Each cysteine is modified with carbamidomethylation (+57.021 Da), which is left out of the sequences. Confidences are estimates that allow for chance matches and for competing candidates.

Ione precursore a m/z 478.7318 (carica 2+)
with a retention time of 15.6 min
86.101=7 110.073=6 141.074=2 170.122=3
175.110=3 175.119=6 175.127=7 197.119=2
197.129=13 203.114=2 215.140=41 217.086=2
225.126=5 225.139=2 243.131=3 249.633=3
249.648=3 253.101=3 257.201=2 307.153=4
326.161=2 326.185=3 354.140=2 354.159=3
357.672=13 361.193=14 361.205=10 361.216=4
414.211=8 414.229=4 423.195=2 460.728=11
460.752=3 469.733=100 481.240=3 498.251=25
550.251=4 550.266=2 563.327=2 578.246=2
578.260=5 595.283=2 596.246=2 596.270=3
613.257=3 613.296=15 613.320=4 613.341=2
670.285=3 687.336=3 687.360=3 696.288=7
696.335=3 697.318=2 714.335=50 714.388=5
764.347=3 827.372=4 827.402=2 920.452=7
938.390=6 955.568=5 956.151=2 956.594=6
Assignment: ELTDHWR
Confidence in the match: secure, 99%
Modifications: none; Elemental formula: C42H61N13O13; Backbone bonds with an ion: 6 of 6; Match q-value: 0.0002; Taxon: Streptomyces globisporus; Observed mass: 955.449 Da; Order not fixed by the main ion series: none
What each peak is: 110.073 H immonium | 175.119 y1 | 215.140 a2 | 225.126 b2-18 | 243.131 b2 | 354.140 int(TDH) | 357.672 y5^2 | 361.193 y2 | 414.211 y6^2 | 469.733 precursor-18^2 | 481.240 y3-17 | 498.251 y3 | 578.260 b5-18 | 595.283 y4-18 | 596.246 y4-17 | 596.270 b5 | 613.296 y4 | 696.335 y5-18 | 697.318 y5-17 | 714.335 y5 | 764.347 b6-18 | 827.402 y6

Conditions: Sampled organism(s): Streptomyces globisporus. The sample: material: mycelium; setting: rhizosphere isolate of wild medicinal plants; medium: ISP-4 broth; time: 3 days growth; extract: intracellular proteins, tryptic digest. Proteins were proteolysed with trypsin. Measurements were performed with TripleTOF 5600 as the instrument.